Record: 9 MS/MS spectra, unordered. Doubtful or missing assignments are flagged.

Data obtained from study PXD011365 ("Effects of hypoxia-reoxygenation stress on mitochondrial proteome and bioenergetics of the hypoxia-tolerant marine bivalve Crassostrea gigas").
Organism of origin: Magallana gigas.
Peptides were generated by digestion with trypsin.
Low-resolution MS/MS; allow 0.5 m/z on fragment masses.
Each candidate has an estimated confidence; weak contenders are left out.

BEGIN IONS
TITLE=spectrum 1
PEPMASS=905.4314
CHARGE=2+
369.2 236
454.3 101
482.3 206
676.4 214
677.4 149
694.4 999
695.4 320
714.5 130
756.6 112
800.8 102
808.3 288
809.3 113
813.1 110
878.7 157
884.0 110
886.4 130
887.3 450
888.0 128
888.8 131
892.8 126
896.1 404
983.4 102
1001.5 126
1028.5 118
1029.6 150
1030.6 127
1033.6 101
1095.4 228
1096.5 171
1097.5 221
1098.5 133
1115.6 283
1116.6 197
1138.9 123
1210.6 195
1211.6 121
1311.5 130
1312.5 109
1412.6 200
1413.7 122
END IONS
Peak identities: 694.4: y6; 808.3: y7; 1095.4: y10; 1210.6: y11; 1311.5: y12; 1412.6: y13; 756.6: y14²⁺; 813.1: y15²⁺; 714.5: b7; 1001.5: b10; 1115.6: b11; 676.4: y6-H2O; 983.4: b10-H2O; 1097.5: b11-H2O; 369.2: a4; 896.1: p-H2O²⁺; 695.4: y6 iso1; 809.3: y7 iso1; 1096.5: y10 iso1; 1116.6: b11 iso1; 1211.6: y11 iso1; 1312.5: y12 iso1; 1413.7: y13 iso1
Proposed sequence: IAIVTTDGETNPGSYDR isolated at M+1
Match probability: 45%
Also possible: IAIVTTDGETN[Deamidated]PGSYDR (30%); another sequence or form (25%)

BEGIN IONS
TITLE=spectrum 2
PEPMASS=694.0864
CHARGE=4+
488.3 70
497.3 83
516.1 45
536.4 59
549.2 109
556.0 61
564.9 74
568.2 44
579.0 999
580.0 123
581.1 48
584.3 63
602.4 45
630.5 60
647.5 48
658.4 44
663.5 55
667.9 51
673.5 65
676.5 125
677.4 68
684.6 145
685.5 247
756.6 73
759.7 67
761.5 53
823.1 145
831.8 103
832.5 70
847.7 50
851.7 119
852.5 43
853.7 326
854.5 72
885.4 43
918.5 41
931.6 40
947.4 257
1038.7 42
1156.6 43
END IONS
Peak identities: 497.3: y4; 584.3: y5; 931.6: y8; 823.1: y15²⁺; 549.2: y15³⁺; 851.7: y16²⁺; 853.7: y23³⁺; 885.4: b8; 536.4: b9²⁺; 564.9: b10²⁺; 756.6: b14²⁺; 1038.7: b19²⁺; 1156.6: y10-H2O
Proposed sequence: TITRPNDSWGPNDGSDKYALSPPQR isolated at M+1
Match probability: 35%
Also possible: TITRPNDSWGPN[Deamidated]DGSDKYALSPPQR (25%); TITRPN[Deamidated]DSWGPNDGSDKYALSPPQR (10%); another sequence or form (30%)

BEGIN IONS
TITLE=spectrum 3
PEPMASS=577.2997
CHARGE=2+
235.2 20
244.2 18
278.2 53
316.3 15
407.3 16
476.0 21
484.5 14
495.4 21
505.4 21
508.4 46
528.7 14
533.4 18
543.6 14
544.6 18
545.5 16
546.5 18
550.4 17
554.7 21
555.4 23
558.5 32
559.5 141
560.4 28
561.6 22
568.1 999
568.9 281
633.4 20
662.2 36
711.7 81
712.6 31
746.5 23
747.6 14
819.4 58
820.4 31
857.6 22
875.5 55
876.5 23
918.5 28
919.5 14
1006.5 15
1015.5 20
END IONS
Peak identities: 505.4: y5; 746.5: y7; 875.5: y8; 278.2: b2; 857.6: y8-H2O; 918.5: b8-NH3; 568.1: p-H2O²⁺; 747.6: y7 iso1; 876.5: y8 iso1; 919.5: b8-NH3 iso1
Proposed sequence: YNELKEASAK isolated at M+1
Match probability: 99%
Also possible: none
Explained intensity: 53%
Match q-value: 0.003

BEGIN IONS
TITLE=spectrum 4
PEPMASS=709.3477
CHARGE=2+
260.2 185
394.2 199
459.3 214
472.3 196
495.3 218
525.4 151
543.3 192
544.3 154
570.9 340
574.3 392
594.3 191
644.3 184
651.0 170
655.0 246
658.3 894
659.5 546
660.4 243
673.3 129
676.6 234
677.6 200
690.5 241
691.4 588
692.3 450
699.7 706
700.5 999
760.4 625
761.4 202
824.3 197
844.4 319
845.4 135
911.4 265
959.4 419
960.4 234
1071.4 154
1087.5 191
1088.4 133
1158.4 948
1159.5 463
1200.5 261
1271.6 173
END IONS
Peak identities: 459.3: y4; 574.3: y5; 760.4: y7; 472.3: b4; 543.3: b5; 658.3: b6; 844.4: b8; 959.4: b9; 1087.5: b10; 1200.5: b11; 1271.6: b12; 525.4: b5-H2O; 700.5: p-H2O²⁺; 761.4: y7 iso1; 845.4: b8 iso1; 960.4: b9 iso1; 1088.4: b10 iso1
Proposed sequence: SRVEAN[Deamidated]ADDQIAK
Match probability: 98%
Also possible: none
Error: -2.6 ppm
Explained intensity: 44%
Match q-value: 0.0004

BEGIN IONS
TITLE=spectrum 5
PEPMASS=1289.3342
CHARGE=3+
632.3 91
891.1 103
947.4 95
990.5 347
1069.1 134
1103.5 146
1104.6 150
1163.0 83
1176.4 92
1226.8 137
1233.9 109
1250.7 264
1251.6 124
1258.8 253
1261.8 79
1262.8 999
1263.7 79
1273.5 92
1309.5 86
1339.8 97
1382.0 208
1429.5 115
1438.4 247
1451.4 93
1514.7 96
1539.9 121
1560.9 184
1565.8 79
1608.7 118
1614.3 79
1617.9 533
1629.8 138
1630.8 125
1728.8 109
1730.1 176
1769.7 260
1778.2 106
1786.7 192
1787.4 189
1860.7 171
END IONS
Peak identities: 632.3: y5; 990.5: y8; 1103.5: y9; 1250.7: y10; 1514.7: y12; 1629.8: y13; 1728.8: y14; 891.1: b15²⁺; 947.4: b16²⁺; 1069.1: b19²⁺; 1176.4: b21²⁺; 1226.8: b22²⁺; 1382.0: b24²⁺; 1438.4: b25²⁺; 1730.1: b30²⁺; 1786.7: b31²⁺; 1429.5: b25-H2O²⁺; 1608.7: b28-H2O²⁺ or b28-NH3²⁺; 1251.6: y10 iso1; 1630.8: y13 iso1
Proposed sequence: TNIPFLLNVLQHDQFLSGVVDTYFIDENPQLFK isolated at M+1
Match probability: 75%
Also possible: another sequence or form (25%)

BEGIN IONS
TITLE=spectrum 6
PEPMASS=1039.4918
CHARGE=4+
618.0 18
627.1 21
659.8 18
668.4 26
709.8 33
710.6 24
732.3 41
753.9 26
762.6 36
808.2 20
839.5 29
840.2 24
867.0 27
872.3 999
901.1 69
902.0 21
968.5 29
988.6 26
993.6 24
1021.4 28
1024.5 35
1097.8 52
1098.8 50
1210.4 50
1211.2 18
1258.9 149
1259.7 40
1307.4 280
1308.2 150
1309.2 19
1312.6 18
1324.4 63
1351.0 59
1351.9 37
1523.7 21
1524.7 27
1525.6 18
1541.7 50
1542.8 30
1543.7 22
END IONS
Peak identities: 1097.8: y20²⁺; 1210.4: y22²⁺; 1258.9: y23²⁺; 1307.4: y24²⁺; 872.3: y24³⁺; 1541.7: b14; 1523.7: b14-H2O; 1542.8: b14 iso1
Proposed sequence: SPPANDNYEYTTTSPPPQPQQSTMHVQPKPQATSTATR isolated at M+1
Match probability: 25%
Also possible: SPPANDNYEYTTTSPPPQ[Deamidated]PQQSTMHVQPKPQATSTATR (5%); SPPANDNYEYTTTSPPPQPQQ[Deamidated]STMHVQPKPQATSTATR (5%); SPPANDNYEYTTTSPPPQPQ[Deamidated]QSTMHVQPKPQATSTATR (5%); another sequence or form (60%)

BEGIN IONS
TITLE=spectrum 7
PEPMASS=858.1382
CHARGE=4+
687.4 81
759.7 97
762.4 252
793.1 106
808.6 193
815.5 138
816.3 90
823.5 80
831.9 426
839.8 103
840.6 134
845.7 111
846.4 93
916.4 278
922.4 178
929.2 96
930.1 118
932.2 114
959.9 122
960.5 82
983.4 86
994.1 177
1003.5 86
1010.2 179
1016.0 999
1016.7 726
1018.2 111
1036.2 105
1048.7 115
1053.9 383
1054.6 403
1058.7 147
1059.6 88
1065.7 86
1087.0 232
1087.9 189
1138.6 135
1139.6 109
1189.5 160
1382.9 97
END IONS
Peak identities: 808.6: y13²⁺; 994.1: y16²⁺; 1058.7: y17²⁺; 1138.6: y18²⁺; 759.7: y18³⁺; 1189.5: y19²⁺; 1382.9: y22²⁺; 922.4: y22³⁺; 959.9: y23³⁺; 1016.0: y25³⁺; 1054.6: y26³⁺
Proposed sequence: VAVN[Deamidated]PAIEEETC[Carbamidomethyl]EEELIDFVHC[Carbamidomethyl]VDHC[Carbamidomethyl]VSK
Match probability: 50%
Also possible: VAVNPAIEEETC[Carbamidomethyl]EEELIDFVHC[Carbamidomethyl]VDHC[Carbamidomethyl]VSK isolated at M+1 (15%); another sequence or form (35%)

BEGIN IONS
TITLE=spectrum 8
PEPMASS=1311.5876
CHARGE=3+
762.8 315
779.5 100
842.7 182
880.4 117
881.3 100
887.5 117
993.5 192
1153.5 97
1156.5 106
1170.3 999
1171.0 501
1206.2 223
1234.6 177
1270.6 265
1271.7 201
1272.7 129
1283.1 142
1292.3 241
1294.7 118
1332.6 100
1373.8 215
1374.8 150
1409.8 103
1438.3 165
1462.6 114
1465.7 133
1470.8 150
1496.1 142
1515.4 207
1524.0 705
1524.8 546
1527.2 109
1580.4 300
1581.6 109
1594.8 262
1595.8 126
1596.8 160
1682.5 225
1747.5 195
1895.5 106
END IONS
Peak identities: 779.5: y7; 880.4: y8; 993.5: y9; 1156.5: y10; 1270.6: y11; 762.8: y14²⁺; 1170.3: y21²⁺; 1234.6: y22²⁺; 1292.3: y23²⁺; 1373.8: y24²⁺; 1580.4: y29²⁺; 1682.5: y31²⁺; 887.5: b8; 1465.7: b14; 1594.8: b15; 1470.8: b27²⁺; 1527.2: b28²⁺; 1524.0: y28²⁺ or y14; 1271.7: y11 iso1; 1595.8: b15 iso1
Proposed sequence: QQLAEGFLGN[Deamidated]GAYDEPSNENNC[Carbamidomethyl]PGVNYLTSQC[Carbamidomethyl]SVAK
Match probability: 55%
Also possible: QQLAEGFLGNGAYDEPSNENNC[Carbamidomethyl]PGVN[Deamidated]YLTSQC[Carbamidomethyl]SVAK (5%); Q[Deamidated]QLAEGFLGNGAYDEPSNENNC[Carbamidomethyl]PGVNYLTSQC[Carbamidomethyl]SVAK (5%); another sequence or form (35%)

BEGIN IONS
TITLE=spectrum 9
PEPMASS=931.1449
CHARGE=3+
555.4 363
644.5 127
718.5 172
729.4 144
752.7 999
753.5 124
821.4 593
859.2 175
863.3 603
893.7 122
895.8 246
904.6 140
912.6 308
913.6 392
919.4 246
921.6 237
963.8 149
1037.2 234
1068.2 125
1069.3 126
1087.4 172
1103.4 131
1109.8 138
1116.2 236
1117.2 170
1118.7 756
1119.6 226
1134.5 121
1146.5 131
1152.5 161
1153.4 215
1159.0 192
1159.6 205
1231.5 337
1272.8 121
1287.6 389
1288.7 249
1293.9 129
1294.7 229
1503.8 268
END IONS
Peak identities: 555.4: y5; 718.5: y6; 904.6: y7; 1503.8: y12; 752.7: y12²⁺; 1287.6: b12; 644.5: b12²⁺; 893.7: b16²⁺; 1037.2: b18²⁺; 1118.7: b19²⁺ or y9
Proposed sequence: ITSSDRIEQSAVPQC[Carbamidomethyl]LTWYPPITK isolated at M+1
Match probability: 90%
Also possible: none
Explained intensity: 35%
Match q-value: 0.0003